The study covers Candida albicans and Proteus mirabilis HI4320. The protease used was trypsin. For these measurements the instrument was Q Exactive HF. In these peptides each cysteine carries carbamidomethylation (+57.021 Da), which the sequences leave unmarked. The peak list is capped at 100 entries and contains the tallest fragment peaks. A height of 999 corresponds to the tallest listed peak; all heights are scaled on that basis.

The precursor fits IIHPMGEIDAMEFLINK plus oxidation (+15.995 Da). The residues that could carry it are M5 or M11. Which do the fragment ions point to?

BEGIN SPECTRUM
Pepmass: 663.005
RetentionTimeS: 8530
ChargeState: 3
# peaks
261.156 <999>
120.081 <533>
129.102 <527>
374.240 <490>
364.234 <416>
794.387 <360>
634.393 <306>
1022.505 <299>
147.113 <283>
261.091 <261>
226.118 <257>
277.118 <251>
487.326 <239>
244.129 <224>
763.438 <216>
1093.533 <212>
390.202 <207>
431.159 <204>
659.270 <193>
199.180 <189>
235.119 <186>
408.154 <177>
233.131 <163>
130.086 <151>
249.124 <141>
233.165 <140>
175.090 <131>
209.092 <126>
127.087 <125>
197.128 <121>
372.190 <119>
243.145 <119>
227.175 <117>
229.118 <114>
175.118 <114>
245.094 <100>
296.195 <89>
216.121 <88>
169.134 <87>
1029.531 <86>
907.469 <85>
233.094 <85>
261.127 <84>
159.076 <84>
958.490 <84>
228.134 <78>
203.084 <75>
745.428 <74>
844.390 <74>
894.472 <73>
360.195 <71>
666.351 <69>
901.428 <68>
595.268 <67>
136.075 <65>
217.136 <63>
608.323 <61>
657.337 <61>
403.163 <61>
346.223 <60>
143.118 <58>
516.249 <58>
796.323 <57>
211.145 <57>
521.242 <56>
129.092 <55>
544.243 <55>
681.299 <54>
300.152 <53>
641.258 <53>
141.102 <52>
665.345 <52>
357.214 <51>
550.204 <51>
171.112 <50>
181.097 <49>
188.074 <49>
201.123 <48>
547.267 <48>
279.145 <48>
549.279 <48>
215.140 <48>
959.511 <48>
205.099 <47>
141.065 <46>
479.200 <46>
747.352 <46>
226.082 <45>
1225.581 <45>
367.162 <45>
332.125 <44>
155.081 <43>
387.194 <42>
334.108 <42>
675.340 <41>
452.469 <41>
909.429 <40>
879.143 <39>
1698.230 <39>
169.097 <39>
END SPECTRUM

Take b7 at 794.387, b9 at 1022.505 and b10 at 1093.533: this evidence fits M5 and not M11. It is on M5, making the peptide IIHPM[Oxidation]GEIDAMEFLINK.

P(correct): 0.99
Matched peaks: 120.08 imm. F, 129.10 y1-18, 130.09 y1-17, 147.11 y1, 175.09 int AM-28, 199.18 a2, 201.12 int ID-28, 203.08 int AM, 227.18 b2, 228.13 int IN, 229.12 int ID, 233.09 int ME-28, 235.12 int HP, 243.15 y2-18, 244.13 y2-17, 245.09 int PM[Oxidation], 249.12 int EF-28, 261.09 int ME, 261.16 y2, 277.12 int EF, 332.13 int AME, 334.11 int M[Oxidation]GE, 346.22 b3-18, 357.21 y3-17, 364.23 b3, 372.19 int EFL-18, 374.24 y3, 390.20 int EFL, 431.16 int PM[Oxidation]GE, 479.20 int AMEF, 487.33 y4, 521.24 int MEFL, 544.24 int PM[Oxidation]GEI, 547.27 b10^2, 608.32 b5, 634.39 y5, 657.34 prec-17^3, 659.27 int PM[Oxidation]GEID, 665.35 b6, 745.43 y6-18, 763.44 y6, 794.39 b7, 894.47 y7, 907.47 b8, 1022.51 b9, 1029.53 b10-64, 1093.53 b10